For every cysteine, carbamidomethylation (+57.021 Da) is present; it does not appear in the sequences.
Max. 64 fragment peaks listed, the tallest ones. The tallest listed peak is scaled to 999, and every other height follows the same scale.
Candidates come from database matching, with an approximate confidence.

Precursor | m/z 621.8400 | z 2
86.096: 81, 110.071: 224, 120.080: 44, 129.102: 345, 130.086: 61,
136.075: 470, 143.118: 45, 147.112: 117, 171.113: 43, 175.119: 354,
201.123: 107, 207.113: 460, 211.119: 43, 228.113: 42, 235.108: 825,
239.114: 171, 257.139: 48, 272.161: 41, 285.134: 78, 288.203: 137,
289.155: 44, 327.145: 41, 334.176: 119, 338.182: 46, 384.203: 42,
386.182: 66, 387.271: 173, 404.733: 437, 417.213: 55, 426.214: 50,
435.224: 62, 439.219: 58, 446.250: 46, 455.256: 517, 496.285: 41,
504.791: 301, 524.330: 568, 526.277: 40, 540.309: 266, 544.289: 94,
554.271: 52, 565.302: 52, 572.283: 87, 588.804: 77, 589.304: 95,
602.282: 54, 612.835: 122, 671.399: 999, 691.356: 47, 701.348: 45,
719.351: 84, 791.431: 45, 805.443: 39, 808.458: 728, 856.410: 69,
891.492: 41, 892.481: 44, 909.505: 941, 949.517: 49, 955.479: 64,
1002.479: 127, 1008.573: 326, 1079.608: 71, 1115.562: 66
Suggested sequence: YAVTHFHVLR
Conf.: 99%
Could also be: -
Modified residues: none
Calculated mass: 1241.6669 Da
Cleavages seen: 9 of 9
Neutral mass: 1241.665 Da
Order taken from the database: none
Assigned peaks:
L/I immonium: 86.096
H immonium: 110.071
F immonium: 120.080
Y immonium: 136.075
AV-28 internal: 143.118
AV internal: 171.113
y1: 175.119
VT internal: 201.123
a2: 207.113
TH-28 internal: 211.119
b2: 235.108
TH internal: 239.114
HF-28 internal: 257.139
AVT internal: 272.161
HF internal: 285.134
y2: 288.203
b3: 334.176
VTH internal: 338.182
FHV internal: 384.203
THF internal: 386.182
y3: 387.271
y6(2+): 404.733
b4-18: 417.213
b4: 435.224
y7-18(2+): 446.250
y7(2+): 455.256
y8(2+): 504.791
y4: 524.330
y9(2+): 540.309
a5: 544.289
b5-18: 554.271
b5: 572.283
precursor-18(2+): 612.835
y5: 671.399
a6: 691.356
b6: 719.351
y6-17: 791.431
y6: 808.458
b7: 856.410
y7-18: 891.492
y7-17: 892.481
y7: 909.505
b8: 955.479
y8: 1008.573
y9: 1079.608
Looks chimeric with: KLDSVVYYEK/2 at m/z 622.33, with y1 147.112, y3 439.219, y4 602.282, y5 701.348, b7 805.443, y8 1002.479, y9 1115.562

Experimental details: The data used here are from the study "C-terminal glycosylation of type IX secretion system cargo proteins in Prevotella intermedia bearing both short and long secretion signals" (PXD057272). Species of origin: Prevotella intermedia ATCC 25611 = DSM 20706. Sample conditions: strain: ATCC 25611; medium: brain-heart infusion and tryptic soy broth with hemin, vitamin K and cysteine; time: 24 h growth. Enzyme used for proteolysis: trypsin. Instrument of acquisition: Orbitrap Fusion Lumos.